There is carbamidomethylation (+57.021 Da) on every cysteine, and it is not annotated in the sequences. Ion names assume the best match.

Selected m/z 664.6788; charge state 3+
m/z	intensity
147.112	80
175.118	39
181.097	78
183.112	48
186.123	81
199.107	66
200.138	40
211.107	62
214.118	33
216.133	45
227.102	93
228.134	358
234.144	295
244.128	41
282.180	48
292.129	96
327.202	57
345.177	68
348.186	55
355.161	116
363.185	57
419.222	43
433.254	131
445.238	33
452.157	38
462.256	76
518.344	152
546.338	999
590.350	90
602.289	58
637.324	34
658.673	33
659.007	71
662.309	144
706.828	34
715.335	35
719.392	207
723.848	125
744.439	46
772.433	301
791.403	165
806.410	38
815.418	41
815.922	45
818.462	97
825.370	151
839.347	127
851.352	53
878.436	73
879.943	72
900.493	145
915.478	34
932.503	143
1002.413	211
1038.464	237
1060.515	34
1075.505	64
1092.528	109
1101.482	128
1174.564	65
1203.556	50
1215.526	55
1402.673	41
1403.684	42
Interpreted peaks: y1 147.112, y2 234.144, y3 363.185, y4 462.256, y5 590.350, y6 719.392, y7 818.462, y8 932.503, y9 1092.528, y12²⁺ 723.848, b3 433.254, b4 546.338, b6 772.433, b7 900.493, b8 1060.515, b9 1174.564, b10²⁺ 637.324, b11 1402.673, b13²⁺ 815.418, b14²⁺ 879.943, y2-H2O 216.133, y3-H2O 345.177, y8-NH3 915.478, y9-NH3 1075.505, y10-NH3 1203.556, y10-NH3²⁺ 602.289, y12-NH3²⁺ 715.335, b13-H2O²⁺ 806.410, a4 518.344, a6 744.439, parent-H2O³⁺ 658.673, parent-NH3³⁺ 659.007, internal NV-CO 186.123, internal PE-CO 199.107, internal NV 214.118, internal PE 227.102, internal PEQ 355.161, b13²⁺ isotope 815.922, b11 isotope 1403.684
Match: RYLIPEQCNVEKVESK, 0.99
Modified residues: only the fixed ones; Error: -0.0 ppm; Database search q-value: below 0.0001; Protein: SHSP domain-containing protein (100118132, A0A7M7G6A0); Location: 142-157; Protein's organism: Nasonia vitripennis

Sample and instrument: This sample is of Nasonia vitripennis origin. Proteins were subjected to digestion with trypsin. Instrument used: Q Exactive HF.